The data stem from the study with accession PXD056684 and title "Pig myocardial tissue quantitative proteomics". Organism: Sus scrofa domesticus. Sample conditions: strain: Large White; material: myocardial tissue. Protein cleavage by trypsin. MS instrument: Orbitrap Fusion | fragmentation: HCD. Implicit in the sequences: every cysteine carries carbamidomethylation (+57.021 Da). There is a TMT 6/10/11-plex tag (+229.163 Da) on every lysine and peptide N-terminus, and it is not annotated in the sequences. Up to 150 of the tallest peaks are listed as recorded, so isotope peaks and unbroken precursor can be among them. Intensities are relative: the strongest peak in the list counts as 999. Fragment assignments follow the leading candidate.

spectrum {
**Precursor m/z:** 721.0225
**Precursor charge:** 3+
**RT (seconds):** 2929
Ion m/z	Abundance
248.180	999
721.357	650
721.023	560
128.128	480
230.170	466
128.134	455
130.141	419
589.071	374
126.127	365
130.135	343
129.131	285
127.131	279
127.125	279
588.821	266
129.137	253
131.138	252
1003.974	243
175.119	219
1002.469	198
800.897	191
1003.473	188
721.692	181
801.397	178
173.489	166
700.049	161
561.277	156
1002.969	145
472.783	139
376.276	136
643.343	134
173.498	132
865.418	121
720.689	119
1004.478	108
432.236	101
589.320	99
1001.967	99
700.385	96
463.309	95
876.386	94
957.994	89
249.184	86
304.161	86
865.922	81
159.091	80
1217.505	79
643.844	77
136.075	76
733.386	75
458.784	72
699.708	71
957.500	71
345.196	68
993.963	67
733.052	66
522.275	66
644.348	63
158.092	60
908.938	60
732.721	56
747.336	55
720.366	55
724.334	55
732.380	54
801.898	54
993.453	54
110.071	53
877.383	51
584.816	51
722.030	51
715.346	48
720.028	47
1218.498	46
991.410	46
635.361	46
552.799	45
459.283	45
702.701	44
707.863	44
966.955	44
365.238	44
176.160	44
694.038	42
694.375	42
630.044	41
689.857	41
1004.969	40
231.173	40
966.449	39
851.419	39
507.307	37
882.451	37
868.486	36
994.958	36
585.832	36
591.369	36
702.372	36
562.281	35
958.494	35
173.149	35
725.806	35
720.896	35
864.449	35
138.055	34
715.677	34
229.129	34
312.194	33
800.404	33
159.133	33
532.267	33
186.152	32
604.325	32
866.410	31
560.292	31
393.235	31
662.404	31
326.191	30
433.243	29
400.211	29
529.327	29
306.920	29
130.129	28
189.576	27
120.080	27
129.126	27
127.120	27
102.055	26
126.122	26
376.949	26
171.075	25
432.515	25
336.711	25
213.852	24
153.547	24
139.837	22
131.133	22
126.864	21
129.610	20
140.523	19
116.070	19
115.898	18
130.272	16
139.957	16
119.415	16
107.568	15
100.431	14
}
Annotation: y1 at 175.12 | y3 at 432.24 | y4 at 561.28 | y6 at 747.34 | y7 at 876.39 | y8 at 991.41 | y10 at 1217.51 | y13²⁺ at 908.94 | b1 at 345.20 | b4²⁺ at 472.78 | b6²⁺ at 585.83 | b7²⁺ at 643.34 | b8²⁺ at 707.86 | b10²⁺ at 800.90 | b11²⁺ at 865.42 | y1-NH3 at 158.09 | y2-NH3 at 229.13 | prec-NH3³⁺ at 715.35 | prec³⁺ at 721.02 | immonium E at 102.06 | immonium W at 159.09 | tag ion at 230.17 | reporter at 126.12 | reporter at 126.13 | reporter at 127.12 | reporter at 127.13 | reporter at 127.13 | reporter at 128.13 | reporter at 128.13 | reporter at 129.13 | reporter at 129.13 | reporter at 129.14 | reporter at 130.13 | reporter at 130.14 | reporter at 130.14 | reporter at 131.13 | reporter at 131.14 | tag ion iso1 at 231.17 | y3 iso1 at 433.24 | y4 iso1 at 562.28 | b7²⁺ iso1 at 643.84 | b7²⁺ iso2 at 644.35 | prec-NH3³⁺ iso1 at 715.68 | prec³⁺ iso1 at 721.36 | prec³⁺ iso2 at 721.69 | prec³⁺ iso3 at 722.03 | b10²⁺ iso1 at 801.40 | b10²⁺ iso2 at 801.90 | b11²⁺ iso1 at 865.92 | y7 iso1 at 877.38 | y10 iso1 at 1218.50
ID: N[Deamidated]QNKPEDEADEWAR
Chance of being right: 98%
Molecular formula: C86[13C]8H143N23[15N]2O33; Calculated mass: 2160.0489 Da; Intensity explained: 54%; Order taken from the database: Q2-K4, P5-E6, A9-D10, W12-A13